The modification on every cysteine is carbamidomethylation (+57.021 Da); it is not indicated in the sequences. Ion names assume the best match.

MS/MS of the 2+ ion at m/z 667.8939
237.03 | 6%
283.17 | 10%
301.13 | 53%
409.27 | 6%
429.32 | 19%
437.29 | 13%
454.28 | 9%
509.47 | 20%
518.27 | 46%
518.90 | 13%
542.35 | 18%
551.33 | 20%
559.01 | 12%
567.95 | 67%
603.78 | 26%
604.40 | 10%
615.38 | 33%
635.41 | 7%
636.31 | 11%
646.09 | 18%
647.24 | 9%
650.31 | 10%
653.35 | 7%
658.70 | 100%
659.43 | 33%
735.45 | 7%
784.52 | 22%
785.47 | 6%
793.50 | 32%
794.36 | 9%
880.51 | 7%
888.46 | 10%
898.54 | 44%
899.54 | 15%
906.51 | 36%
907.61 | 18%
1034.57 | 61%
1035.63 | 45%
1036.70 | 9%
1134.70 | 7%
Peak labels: 301.13 y3 +PGK | 429.32 y4 +K | 542.35 y5 +L | 784.52 y7 +IE | 898.54 y8 +N | 1035.63 y9 +H | 518.27 y9^2 | 1134.70 y10 +V | 567.95 y10^2 | 437.29 b4 | 551.33 b5 +N | 793.50 b7 +IE | 906.51 b8 +L | 1034.57 b9 +K | 283.17 y3-H2O | 653.35 y6-H2O | 880.51 y8-H2O | 559.01 y10-H2O^2 | 888.46 b8-H2O | 409.27 a4 | 658.70 parent-H2O^2 | 785.47 y7 isotope | 794.36 b7 isotope | 899.54 y8 isotope | 907.61 b8 isotope | 1036.70 y9 isotope
Putative peptide: TVVHNIELKPGK (firm, 99%)
Modifications: none; Chemical formula: C60H103N17O17; Precursor error: +1.1 ppm; Share of listed intensity explained: 77%; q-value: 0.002; From protein: Large ribosomal subunit protein uL2 (rplB, A6QJ89); Location: 139-150; Protein's organism: Staphylococcus aureus; Neutral mass: 1333.773 Da; Termini: one end was not made by the enzyme; Order not shown by the fragments: T1-V2, I6-E7, P10-K12

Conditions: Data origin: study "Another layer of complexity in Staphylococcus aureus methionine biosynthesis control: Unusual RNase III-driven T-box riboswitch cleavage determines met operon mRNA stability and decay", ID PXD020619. Organism: Staphylococcus aureus subsp. aureus str. Newman. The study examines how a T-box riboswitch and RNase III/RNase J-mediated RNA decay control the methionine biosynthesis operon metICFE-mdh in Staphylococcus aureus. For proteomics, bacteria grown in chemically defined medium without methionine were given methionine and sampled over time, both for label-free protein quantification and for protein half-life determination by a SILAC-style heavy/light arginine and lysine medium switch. Conditions of this sample: strain: Newman; material: cells; medium: chemically defined medium without methionine; treatment: methionine addition after methionine deprivation; dose: 10 mM methionine; time: 240 min after methionine addition; method: Orbitrap Elite, label-free. The digestion used trypsin. The method of fragmentation was CID. Low-resolution MS/MS; allow 0.5 m/z on fragment masses.